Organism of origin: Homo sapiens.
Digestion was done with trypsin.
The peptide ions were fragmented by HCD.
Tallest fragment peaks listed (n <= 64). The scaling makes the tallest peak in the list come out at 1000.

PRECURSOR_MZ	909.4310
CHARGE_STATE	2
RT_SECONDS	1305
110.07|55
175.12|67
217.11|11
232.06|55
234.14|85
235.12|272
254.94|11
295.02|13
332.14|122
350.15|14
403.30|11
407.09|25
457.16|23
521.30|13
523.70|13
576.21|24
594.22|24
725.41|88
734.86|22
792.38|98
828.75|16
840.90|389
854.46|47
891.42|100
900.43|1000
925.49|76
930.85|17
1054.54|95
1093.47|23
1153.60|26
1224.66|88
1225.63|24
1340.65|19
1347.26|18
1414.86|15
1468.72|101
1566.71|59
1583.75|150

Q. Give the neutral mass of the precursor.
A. The calculation (m/z − 1.00728) × 2 returns 1816.847 Da.

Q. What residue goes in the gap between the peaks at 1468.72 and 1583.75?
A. Between the peaks lies a gap of 115.03, matching aspartate (D), for which the residue mass is 115.03.

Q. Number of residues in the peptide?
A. Residue count: 16.

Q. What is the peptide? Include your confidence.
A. HPDEDAVEAEGHEVKR
Probability correct: 99%
Also possible: n/a

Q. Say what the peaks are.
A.
m/z 110.07: Imm-H
m/z 175.12: y1
m/z 217.11: b2-H2O
m/z 235.12: b2
m/z 332.14: b3-H2O
m/z 350.15: b3
m/z 457.16: int PDED
m/z 576.21: b5-H2O
m/z 594.22: b5
m/z 725.41: y6
m/z 734.86: y13++
m/z 792.38: y14++
m/z 840.90: y15++
m/z 854.46: y7
m/z 900.43: precursor-H2O++
m/z 925.49: y8
m/z 1054.54: y9
m/z 1153.60: y10
m/z 1468.72: y13
m/z 1566.71: y14-NH3
m/z 1583.75: y14

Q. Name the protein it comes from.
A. Serine/threonine-protein phosphatase 4 regulatory subunit 2 (PPP4R2, Q9NY27), residues 232 to 247.

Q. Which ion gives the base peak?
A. The peak at m/z 900.43 belongs to precursor-H2O++, i.e. the whole peptide after loss of water.

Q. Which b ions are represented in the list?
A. b2, b3 and b5.